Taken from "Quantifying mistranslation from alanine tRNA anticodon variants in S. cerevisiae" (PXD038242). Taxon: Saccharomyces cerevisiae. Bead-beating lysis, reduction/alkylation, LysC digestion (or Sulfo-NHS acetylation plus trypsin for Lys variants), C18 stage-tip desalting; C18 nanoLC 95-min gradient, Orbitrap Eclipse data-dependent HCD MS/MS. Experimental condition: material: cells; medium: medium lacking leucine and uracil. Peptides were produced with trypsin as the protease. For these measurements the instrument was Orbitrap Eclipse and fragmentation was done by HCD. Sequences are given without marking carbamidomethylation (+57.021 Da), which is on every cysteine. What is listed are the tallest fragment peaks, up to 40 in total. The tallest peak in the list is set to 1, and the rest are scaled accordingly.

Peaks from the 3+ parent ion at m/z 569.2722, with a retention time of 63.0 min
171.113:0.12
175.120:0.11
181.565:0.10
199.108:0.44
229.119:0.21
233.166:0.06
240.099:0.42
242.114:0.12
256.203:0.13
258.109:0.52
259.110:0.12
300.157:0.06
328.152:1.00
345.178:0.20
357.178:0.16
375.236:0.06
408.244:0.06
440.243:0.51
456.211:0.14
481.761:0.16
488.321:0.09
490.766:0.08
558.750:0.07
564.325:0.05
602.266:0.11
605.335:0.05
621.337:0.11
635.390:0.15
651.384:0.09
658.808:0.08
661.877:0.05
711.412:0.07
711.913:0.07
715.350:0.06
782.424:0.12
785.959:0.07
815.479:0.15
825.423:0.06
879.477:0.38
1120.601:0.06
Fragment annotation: 259.110 b2-H2O, 175.120 y1, 602.266 y9^2, 658.808 y10^2, 558.750 y8^2, 715.350 y11^2
Peptide call: [+42.0106]-SFLLSHDIM[+15.9949]YEHR
P(correct): 35%
Alternative assignments: none found
Observed mass: 1704.795 Da